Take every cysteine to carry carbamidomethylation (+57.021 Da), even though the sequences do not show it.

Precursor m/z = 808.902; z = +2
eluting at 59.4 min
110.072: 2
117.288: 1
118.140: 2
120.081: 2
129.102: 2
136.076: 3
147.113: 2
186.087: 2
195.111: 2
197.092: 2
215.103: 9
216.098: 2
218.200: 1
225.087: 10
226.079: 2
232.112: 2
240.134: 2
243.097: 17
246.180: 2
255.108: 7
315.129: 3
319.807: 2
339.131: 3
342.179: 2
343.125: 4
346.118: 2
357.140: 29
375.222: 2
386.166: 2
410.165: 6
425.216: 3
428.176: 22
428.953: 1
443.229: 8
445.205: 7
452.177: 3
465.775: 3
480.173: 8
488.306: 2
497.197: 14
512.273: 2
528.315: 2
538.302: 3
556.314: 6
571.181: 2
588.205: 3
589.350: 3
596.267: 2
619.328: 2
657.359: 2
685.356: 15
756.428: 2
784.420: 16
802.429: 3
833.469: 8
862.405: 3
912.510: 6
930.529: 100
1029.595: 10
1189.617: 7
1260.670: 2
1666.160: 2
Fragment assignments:
147.113 y1 +K
246.180 y2 +V
375.222 y3 +E
488.306 y4 +I
589.350 y5 +T
833.469 y7 +PF
930.529 y8 +P
465.775 y8^2
1029.595 y9 +V
1189.617 y10 +C
1260.670 y11 +A
243.097 b2 +(+42.01)-AE
357.140 b3 +N
428.176 b4 +A
588.205 b5 +C
129.102 y1-H2O
912.510 y8-H2O
225.087 b2-H2O
339.131 b3-H2O
410.165 b4-H2O
571.181 b5-NH3
215.103 a2
186.087 internal-NA
195.111 internal-PP
315.129 internal-ENA
342.179 internal-PPF
346.118 internal-NAC
443.229 internal-PPFT
556.314 internal-PPFTI
685.356 internal-PPFTIE
120.081 F immonium
Rank 1: (+42.01)-AENACVPPFTIEVK - moderate

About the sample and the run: The sample was obtained from Homo sapiens. The sample: run type: fraction series; material: kidney cortex biopsy, pooled; fraction: gel slice 14. Protease for the digest: trypsin. Mass spectrometer: Q Exactive HF.